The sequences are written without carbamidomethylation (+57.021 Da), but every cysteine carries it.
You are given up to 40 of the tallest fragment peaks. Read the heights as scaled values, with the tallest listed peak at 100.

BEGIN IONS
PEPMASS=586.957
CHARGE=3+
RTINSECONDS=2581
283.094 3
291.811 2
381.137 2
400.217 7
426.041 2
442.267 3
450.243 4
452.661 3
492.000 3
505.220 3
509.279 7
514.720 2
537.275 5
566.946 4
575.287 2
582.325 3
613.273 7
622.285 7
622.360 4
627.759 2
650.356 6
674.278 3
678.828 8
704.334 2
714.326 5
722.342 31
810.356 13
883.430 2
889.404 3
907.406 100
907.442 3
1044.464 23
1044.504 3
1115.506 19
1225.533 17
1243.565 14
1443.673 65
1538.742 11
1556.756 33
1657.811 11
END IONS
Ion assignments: 400.217 SLQA internal | 442.267 LSLQ internal | 450.243 LQAH internal | 613.273 y11-H2O 2+ | 622.285 y11 2+ | 678.828 y12 2+ | 722.342 y13 2+ | 810.356 y7 | 889.404 y8-H2O | 907.406 y8 | 1044.464 y9 | 1115.506 y10 | 1243.565 y11 | 1443.673 y13 | 1538.742 y14-H2O | 1556.756 y14 | 1657.811 y15
Call: TTLSLQAHPGSMCSIR
P(correct): 0.99
Not ruled out: nothing close
Calculated monoisotopic mass: 1757.8553 Da; Intensity explained: 80%; Bonds covered: 9 of 15; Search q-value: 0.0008; Residues the ladder does not order: G10-R16

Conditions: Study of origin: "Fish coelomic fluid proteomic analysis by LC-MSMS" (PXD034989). Digestion of the proteins employed trypsin. The instrument was timsTOF Pro.